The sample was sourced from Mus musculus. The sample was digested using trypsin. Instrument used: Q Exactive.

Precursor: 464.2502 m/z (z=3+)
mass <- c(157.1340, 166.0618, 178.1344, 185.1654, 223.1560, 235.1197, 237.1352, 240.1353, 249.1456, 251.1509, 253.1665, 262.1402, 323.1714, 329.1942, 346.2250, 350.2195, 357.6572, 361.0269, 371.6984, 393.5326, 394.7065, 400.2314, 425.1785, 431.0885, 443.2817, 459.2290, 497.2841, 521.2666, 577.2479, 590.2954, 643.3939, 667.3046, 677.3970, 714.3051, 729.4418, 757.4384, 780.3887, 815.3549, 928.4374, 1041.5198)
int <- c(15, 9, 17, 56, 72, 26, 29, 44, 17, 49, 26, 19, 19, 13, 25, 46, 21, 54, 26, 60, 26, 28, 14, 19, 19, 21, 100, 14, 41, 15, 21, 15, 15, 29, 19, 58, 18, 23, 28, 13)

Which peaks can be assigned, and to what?
262.1402 (y2), 577.2479 (y5), 714.3051 (y6), 357.6572 (y6^2+), 815.3549 (y7), 928.4374 (y8), 1041.5198 (y9), 521.2666 (y9^2+), 393.5326 (y10^3+), 350.2195 (b3), 185.1654 (a2), 425.1785 (internal THGE)

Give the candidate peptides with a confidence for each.
LVHIITHGEEKD - secure